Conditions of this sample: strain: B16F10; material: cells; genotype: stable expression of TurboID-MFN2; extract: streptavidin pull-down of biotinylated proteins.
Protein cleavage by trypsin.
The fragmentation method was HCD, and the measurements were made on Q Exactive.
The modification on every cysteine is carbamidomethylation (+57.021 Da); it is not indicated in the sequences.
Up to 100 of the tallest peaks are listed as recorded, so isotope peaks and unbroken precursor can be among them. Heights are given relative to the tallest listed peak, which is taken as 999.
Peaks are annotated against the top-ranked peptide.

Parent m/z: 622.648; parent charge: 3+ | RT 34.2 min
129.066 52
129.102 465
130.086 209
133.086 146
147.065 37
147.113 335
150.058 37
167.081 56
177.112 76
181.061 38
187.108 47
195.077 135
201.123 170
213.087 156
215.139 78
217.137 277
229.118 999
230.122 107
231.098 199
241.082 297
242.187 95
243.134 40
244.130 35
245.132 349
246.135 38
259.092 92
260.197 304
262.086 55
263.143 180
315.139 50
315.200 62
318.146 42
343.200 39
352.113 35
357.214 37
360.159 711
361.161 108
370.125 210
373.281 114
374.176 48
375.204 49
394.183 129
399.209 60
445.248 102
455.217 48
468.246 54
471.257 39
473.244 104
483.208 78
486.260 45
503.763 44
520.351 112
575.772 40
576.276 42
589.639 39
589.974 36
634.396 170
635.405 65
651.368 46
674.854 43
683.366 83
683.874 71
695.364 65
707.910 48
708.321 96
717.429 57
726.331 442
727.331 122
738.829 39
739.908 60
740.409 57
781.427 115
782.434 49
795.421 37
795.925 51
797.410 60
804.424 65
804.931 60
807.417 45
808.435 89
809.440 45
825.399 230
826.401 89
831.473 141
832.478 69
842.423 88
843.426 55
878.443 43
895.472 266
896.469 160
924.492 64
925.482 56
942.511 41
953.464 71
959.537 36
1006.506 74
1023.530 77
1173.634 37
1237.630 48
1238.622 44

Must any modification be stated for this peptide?
Affirmative: oxidation on M10.

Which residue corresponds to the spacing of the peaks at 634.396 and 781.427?
The two peaks differ by 147.031; this matches methionine (M) with oxidation, residue mass 147.035.

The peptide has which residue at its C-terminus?
K, that is, lysine.

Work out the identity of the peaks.
147.113 y_1 +K, 260.197 y_2 +L, 373.281 y_3 +L, 520.351 y_4 +F, 634.396 y_5 +N, 781.427 y_6 +M[Oxidation], 895.472 y_7 +N, 1023.530 y_8 +Q, 1237.630 y_10 +DV, 683.366 y_11^2+ +K, 739.908 y_12^2+ +L, 804.424 y_13^2+ +E, 259.092 b_2 +EE, 129.102 y_1-18, 130.086 y_1-17, 242.187 y_2-18, 717.429 y_6-64, 831.473 y_7-64, 878.443 y_7-17, 959.537 y_8-64, 1006.506 y_8-17, 1173.634 y_10-64, 651.368 y_11-64^2+, 674.854 y_11-17^2+, 707.910 y_12-64^2+, 795.421 y_13-18^2+, 241.082 b_2-18, 370.125 b_3-18, 483.208 b_4-18, 726.331 b_6-18, 825.399 b_7-18, 953.464 b_8-18, 231.098 a_2, 343.200 int. KDV, 357.214 int. LKD, 375.204 int. NFL, 471.257 int. KDVQ, 486.260 int. ELKD, 635.405 y_5 M+1, 727.331 b_6-18 M+1, 740.409 y_12^2+ M+1, 782.434 y_6 M+1, 795.925 y_13-18^2+ M+1, 804.931 y_13^2+ M+1, 826.401 b_7-18 M+1, 832.478 y_7-64 M+1, 896.469 y_7 M+1

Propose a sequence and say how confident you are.
EEELKDVQNM[Oxidation]NFLLK
ID confidence: 99%

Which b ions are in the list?
b2.

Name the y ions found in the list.
y1, y2, y3, y4, y5, y6, y7, y8, y10, y11, y12 and y13.

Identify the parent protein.
Kinectin (Ktn1, Q61595), residues 637 to 651.